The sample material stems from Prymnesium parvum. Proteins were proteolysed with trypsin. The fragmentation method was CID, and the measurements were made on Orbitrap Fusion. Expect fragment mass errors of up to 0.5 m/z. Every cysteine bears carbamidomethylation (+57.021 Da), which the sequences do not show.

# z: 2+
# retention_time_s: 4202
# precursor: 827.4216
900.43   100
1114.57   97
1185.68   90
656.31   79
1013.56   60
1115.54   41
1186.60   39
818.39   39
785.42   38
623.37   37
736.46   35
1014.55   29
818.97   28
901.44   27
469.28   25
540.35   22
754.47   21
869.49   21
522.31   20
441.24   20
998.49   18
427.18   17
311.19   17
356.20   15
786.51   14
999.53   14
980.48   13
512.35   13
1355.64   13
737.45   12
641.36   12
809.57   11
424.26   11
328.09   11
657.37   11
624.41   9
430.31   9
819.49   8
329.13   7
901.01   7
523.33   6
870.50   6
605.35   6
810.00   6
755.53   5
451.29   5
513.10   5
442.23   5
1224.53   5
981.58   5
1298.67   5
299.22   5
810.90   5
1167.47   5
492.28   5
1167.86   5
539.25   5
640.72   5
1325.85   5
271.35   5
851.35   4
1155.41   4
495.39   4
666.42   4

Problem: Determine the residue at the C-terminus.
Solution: The residue is arginine (R).

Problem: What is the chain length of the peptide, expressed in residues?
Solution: Length: 17 residues.

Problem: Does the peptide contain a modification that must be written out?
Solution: No modifications to list.

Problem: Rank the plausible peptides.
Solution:
- IGGAGLATIDEPETGPR (prob. 0.99)

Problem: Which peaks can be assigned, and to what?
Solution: 271.35 (a4), 299.22 (b4), 311.19 (y3-H2O), 356.20 (b5), 430.31 (y4), 441.24 (a6), 451.29 (b6-H2O), 469.28 (b6), 512.35 (a7), 522.31 (b7-H2O), 540.35 (b7), 623.37 (b8-H2O), 624.41 (b8-H2O isotope), 641.36 (b8), 656.31 (y6), 657.37 (y6 isotope), 736.46 (b9-H2O), 737.45 (b9-H2O isotope), 754.47 (b9), 755.53 (b9 isotope), 785.42 (y7), 786.51 (y7 isotope), 818.39 (precursor-H2O++), 851.35 (b10-H2O), 869.49 (b10), 870.50 (b10 isotope), 900.43 (y8), 980.48 (b11-H2O), 981.58 (b11-H2O isotope), 998.49 (b11), 999.53 (b11 isotope), 1013.56 (y9), 1014.55 (y9 isotope), 1114.57 (y10), 1115.54 (y10 isotope), 1185.68 (y11), 1186.60 (y11 isotope), 1224.53 (b13), 1298.67 (y12), 1325.85 (b14), 1355.64 (y13)